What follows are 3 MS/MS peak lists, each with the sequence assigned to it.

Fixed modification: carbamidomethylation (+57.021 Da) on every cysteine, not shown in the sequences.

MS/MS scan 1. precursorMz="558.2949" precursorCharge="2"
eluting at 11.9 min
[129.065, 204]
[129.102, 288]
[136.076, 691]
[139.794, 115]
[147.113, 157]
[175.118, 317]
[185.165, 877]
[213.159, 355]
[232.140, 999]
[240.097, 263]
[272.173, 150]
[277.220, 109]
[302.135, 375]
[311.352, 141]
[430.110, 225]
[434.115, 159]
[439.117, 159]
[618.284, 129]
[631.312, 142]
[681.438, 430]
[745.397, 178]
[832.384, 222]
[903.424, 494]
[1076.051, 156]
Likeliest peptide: IVANSANVN(+0.98)GR (near certain)
PTMs: deamidation on N9
Share of listed intensity explained: 46%
From protein: von Willebrand factor A domain-containing protein 8 (VWA8, A3KMH1)
Species: Homo sapiens
Precursor neutral mass: 1114.575 Da
Residues the ladder does not order: I1-V2, N4-S5, A6-N9
Ions assigned:
232.14 → y2
185.17 → a2
903.42 → y9
213.16 → b2
175.12 → y1
832.38 → y8
631.31 → y6

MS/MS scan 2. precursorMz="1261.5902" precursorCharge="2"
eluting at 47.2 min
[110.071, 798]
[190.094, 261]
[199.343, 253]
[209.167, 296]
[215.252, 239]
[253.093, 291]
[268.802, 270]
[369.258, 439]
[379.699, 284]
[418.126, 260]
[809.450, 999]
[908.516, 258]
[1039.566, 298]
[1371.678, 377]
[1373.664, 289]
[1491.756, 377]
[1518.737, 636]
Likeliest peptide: LVRPEVDVMCTAFHDNEETFL (very likely)
PTMs: only the fixed ones
Share of listed intensity explained: 62%
From protein: Albumin (ALB, P02768)
Species: Homo sapiens
Precursor neutral mass: 2521.166 Da
Residues the ladder does not order: L1-R3, P4-D7, C10-A12, H14-L21
Ions assigned:
809.45 → b7
110.07 → imm H
1518.74 → b13
369.26 → b3
1371.68 → b12
1039.57 → b9
253.09 → internal-HD
908.52 → b8

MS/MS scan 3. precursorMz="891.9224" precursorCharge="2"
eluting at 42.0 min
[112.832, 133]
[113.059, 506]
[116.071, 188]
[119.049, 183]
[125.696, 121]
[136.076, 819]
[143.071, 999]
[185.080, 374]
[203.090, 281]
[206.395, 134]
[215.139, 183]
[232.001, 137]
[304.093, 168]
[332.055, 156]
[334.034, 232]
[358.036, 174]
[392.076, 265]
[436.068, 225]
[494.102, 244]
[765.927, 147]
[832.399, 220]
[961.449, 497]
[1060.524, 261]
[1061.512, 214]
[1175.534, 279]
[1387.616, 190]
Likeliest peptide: RPCFSALEVDETYVP (very likely)
PTMs: only the fixed ones
Share of listed intensity explained: 36%
From protein: Albumin (ALB, P02768)
Species: Homo sapiens
Precursor neutral mass: 1781.830 Da
Residues the ladder does not order: R1-L7, E11-Y13
Ions assigned:
136.08 → imm Y
961.45 → b8
1175.53 → b10
1060.52 → b9
832.40 → b7
1387.62 → b12-H2O
116.07 → y1
215.14 → y2

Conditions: organism=Homo sapiens. Digestion protease: trypsin. Instrument = TripleTOF 5600; fragmentation = HCD.